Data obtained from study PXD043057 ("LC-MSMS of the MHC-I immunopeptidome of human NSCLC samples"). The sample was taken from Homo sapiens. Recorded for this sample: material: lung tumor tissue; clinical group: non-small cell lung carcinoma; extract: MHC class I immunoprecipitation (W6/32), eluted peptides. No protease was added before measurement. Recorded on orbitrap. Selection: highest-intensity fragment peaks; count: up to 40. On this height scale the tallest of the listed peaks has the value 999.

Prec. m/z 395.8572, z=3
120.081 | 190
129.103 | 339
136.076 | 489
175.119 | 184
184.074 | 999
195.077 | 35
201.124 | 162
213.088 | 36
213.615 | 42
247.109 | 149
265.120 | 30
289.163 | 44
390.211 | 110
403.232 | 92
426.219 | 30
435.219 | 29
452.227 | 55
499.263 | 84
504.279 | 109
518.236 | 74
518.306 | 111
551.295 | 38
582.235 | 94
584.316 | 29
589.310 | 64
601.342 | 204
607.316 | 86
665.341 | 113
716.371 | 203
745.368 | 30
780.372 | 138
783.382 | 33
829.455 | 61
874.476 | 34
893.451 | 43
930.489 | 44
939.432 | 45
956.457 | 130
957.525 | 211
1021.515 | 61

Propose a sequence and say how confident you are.
1) EYLDM[Oxidation]KNTR | 0.99

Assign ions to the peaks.
136.076 Y immonium; 175.119 y1; 265.120 a2; 390.211 y3; 518.306 y4; 601.342 y5-CH4SO; 665.341 y5; 716.371 y6-CH4SO; 780.372 y6; 829.455 y7-CH4SO; 893.451 y7

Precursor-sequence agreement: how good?
Error in ppm: +0.2 (calculated m/z 395.8571).

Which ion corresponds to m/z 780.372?
m/z 780.372 represents y6, namely the last 6 residues (DMKNTR), charge 1+.